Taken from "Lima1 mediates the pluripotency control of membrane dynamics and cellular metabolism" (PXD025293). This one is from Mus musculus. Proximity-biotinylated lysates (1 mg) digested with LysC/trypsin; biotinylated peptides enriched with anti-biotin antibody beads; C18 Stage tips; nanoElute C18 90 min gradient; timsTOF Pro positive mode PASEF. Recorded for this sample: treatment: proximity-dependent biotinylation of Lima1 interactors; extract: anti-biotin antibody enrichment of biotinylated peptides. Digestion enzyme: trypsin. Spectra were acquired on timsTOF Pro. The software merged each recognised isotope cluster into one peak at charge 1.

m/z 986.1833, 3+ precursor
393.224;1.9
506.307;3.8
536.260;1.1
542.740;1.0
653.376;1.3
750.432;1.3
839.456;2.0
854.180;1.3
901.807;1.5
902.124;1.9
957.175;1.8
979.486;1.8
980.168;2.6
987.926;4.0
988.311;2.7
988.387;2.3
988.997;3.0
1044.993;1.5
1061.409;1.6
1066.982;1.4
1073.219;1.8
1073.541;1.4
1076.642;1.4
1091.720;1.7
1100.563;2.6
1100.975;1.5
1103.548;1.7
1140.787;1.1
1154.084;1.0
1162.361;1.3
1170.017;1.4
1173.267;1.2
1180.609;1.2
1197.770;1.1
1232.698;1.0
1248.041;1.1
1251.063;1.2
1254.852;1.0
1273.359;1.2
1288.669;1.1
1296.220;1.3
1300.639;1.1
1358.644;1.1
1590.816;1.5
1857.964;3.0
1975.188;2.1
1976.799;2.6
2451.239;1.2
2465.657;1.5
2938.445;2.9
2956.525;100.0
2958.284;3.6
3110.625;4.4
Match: AALHIFWNFPGIFGNQQQHYLDVIK
Assignment confidence: 90%
PTMs: none | Elemental formula: C142H202N36O34 | Matched intensity: 60% | Backbone bonds with an ion: 6 of 24 | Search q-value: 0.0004 | From protein: Importin-5 (Ipo5, Q8BKC5) | Residues: 150-174 | Specificity: one end was not made by the enzyme | Residues whose order the peaks leave open: A1-H4, N8-F9, P10-H19, Y20-K25
Peaks accounted for: parent (2956.53), b5 (506.31), parent-H2O+++ (980.17), b9 (1100.56), b7 (839.46), b4 (393.22), y6 (750.43), b6 (653.38), y20 (2451.24)